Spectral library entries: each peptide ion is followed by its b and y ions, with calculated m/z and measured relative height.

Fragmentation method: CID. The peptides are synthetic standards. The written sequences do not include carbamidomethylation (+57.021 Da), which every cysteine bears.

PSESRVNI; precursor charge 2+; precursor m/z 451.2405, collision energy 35
132.102 4 y1
185.092 25 b2
246.145 8 y2
279.138 2 b5^2
294.677 1 y5^2
314.135 9 b3
328.672 5 b6^2
345.213 4 y3
359.198 2 y6^2
385.693 100 b7^2
401.167 4 b4
402.714 3 y7^2
501.314 8 y4
557.268 10 b5
588.346 46 y5
656.336 23 b6
717.389 91 y6
770.379 24 b7
804.421 82 y7

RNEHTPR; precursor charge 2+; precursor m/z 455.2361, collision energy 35
175.119 39 y1
255.643 24 y4^2
269.130 5 b4^2
271.151 16 b2
272.172 34 y2
319.654 5 b5^2
320.164 5 y5^2
368.180 16 b6^2
373.219 18 y3
377.186 24 y6^2
400.194 97 b3
510.278 100 y4
537.253 26 b4
638.300 45 b5
639.321 32 y5
735.353 26 b6
753.364 58 y6

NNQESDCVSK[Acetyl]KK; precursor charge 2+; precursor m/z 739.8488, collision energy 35
229.093 6 b2
275.208 8 y2
357.152 17 b3
396.226 2 y6^2
445.313 13 y3
486.194 25 b4
497.255 3 y8^2
532.345 49 y4
561.777 3 y9^2
573.226 4 b5
602.749 1 b10^2
625.806 33 y10^2
631.414 12 y5
666.796 5 b11^2
682.827 40 y11^2
688.253 51 b6
791.444 100 y6
848.284 3 b7
906.471 27 y7
947.352 5 b8
993.503 79 y8
1034.384 3 b9
1122.546 48 y9
1204.490 5 b10
1250.604 7 y10
1332.585 7 b11

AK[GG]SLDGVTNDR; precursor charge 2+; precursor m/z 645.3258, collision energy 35
290.146 5 y2
314.182 29 b2
315.166 6 b5^2
343.677 2 b6^2
388.680 1 y7^2
401.214 14 b3
404.189 10 y3
445.222 1 y8^2
488.738 8 y9^2
500.757 6 b9^2
505.237 59 y4
514.298 15 b4
558.270 7 b10^2
604.305 14 y5
609.807 36 y10^2
629.325 48 b5
661.326 62 y6
686.347 5 b6
776.353 43 y7
785.415 32 b7
886.463 14 b8
889.437 24 y8
976.469 100 y9
1000.506 6 b9
1115.533 9 b10